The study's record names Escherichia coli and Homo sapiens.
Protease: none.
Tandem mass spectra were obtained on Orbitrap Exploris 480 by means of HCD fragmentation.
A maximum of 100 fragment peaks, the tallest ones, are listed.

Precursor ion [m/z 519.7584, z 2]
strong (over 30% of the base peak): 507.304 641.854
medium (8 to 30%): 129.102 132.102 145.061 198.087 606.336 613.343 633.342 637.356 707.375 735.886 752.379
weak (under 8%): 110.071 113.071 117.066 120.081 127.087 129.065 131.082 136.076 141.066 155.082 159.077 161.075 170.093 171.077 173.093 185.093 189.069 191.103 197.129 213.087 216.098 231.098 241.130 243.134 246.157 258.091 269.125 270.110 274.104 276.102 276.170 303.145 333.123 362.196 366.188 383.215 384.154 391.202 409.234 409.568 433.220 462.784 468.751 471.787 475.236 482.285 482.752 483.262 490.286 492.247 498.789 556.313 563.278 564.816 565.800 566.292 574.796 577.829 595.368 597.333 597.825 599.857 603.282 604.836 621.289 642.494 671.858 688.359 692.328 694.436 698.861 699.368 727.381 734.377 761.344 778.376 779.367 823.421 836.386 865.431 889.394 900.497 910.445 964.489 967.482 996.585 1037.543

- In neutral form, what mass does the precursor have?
  1037.502 Da [(m/z − 1.00728) × 2].

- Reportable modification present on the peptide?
  No, none.

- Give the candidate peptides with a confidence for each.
  AGSADFKTEL
Match confidence: 99%

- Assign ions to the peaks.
  - imm F, 120.08
- b(2), 129.07
- y(1), 132.10
- b(3)-H2O, 198.09
- b(3), 216.10
- y(2)-H2O, 243.13
- b(4)-H2O, 269.13
- y(3), 362.20
- b(5)-H2O, 384.15
- y(9)-H2O²⁺, 475.24
- y(4), 490.29
- y(5), 637.36
- y(6)-H2O, 734.38
- y(6), 752.38
- b(8)-NH3, 761.34
- b(8), 778.38
- y(7), 823.42
- b(9)-H2O, 889.39
- y(8), 910.45
- y(9), 967.48
Likely also present: SGMGPDYRVLVHRA, 3+, precursor 519.94. Ions: b(2) 145.06, y(2) 246.16, b(3) 276.10, b(4) 333.12, y(3) 383.22, y(4) 482.29, y(5) 595.37, y(6) 694.44